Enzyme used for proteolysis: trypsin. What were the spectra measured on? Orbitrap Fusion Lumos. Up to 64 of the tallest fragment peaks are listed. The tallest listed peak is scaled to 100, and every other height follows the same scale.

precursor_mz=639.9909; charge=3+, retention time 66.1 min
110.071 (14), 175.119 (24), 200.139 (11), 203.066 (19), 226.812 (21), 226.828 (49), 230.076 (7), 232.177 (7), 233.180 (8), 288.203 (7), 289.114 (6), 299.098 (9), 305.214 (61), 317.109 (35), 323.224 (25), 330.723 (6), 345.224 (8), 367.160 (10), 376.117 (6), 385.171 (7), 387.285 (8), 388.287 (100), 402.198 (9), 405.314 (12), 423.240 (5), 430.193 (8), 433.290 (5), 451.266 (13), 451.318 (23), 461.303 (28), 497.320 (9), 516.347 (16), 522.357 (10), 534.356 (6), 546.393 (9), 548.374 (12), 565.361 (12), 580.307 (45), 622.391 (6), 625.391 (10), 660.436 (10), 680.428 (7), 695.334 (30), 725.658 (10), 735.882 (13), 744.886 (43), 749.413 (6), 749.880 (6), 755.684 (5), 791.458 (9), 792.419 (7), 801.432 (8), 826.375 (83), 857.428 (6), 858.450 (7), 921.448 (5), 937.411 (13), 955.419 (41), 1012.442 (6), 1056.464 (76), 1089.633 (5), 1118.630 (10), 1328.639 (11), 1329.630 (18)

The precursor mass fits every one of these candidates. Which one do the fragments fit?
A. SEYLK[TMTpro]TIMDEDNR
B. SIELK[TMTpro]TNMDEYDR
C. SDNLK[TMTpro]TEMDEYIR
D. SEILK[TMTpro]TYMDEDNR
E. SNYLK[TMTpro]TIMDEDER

SDNLK[TMTpro]TEMDEYIR (C).

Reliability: near certain, 99%
Explained peaks:
175.119	y_1
288.203	y_2
451.266	y_3
580.307	y_4
695.334	y_5
826.375	y_6
955.419	y_7
1056.464	y_8
744.886	y_9++
801.432	y_10++
858.450	y_11++
203.066	b_2
317.109	b_3
430.193	b_4
937.411	y_7-H2O
735.882	y_9-H2O++
792.419	y_10-H2O++
299.098	b_3-H2O
423.240	b_5-NH3++
289.114	a_3
402.198	a_4
230.076	internal DN
376.117	internal EMD
516.347	internal K[TMTpro]T-H2O
534.356	internal K[TMTpro]T
546.393	internal LK[TMTpro]
660.436	internal NLK[TMTpro]
305.214	cleaved tag